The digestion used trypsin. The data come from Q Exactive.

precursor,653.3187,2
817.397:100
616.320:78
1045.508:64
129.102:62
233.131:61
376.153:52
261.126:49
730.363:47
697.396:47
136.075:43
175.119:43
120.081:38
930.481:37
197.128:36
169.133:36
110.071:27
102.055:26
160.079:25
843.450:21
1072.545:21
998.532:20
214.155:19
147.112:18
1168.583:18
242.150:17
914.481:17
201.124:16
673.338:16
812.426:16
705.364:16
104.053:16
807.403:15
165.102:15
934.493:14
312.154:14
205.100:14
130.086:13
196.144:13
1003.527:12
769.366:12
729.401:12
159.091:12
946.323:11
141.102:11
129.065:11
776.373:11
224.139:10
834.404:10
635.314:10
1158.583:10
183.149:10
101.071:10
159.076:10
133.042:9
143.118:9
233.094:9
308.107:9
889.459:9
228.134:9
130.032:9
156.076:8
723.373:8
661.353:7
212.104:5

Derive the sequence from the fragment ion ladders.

Precursor neutral mass is 1304.623 Da (m/z 653.3187, charge state 2+).

The y ladder begins at 19.018 (water plus a proton) and is read from the C-terminus:
y1 175.119: +156.101 = R
y ion 673.338: +498.219 = residues not identified by this step
y ion 730.363: +57.025 = G
y ion 817.397: +87.034 = S
y ion 930.481: +113.084 = L/I
y ion 1045.508: +115.027 = D
y ion 1158.583: +113.075 = L/I
Final y -> MH+: 147.05 = M(+15.99)

b series read N-terminus first; origin at a proton (1.007):
b2 261.126: +260.119 = maybe L/I + M(+15.99), or P + Y; order not shown
b3 376.153: +115.027 = D

Result: M[Oxidation]LDLSG<498.219>R, incomplete where a mass is shown. I and L are not distinguished.

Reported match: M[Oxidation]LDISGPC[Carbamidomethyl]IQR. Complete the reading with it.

- PC[Carbamidomethyl]IQ: calculated 498.226, observed 498.219
Total: 1304.622 Da calculated, 1304.623 Da from the precursor.

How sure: very strong, 99%
Marked peaks:
817.397  y7
1045.508  y9
233.131  a2
376.153  b3
261.126  b2
730.363  y6
175.119  y1
930.481  y8
197.128  b2-CH4SO
673.338  y5
104.053  Imm-M
312.154  b3-CH4SO
1158.583  y10
101.071  Imm-Q
133.042  Imm-C(cam)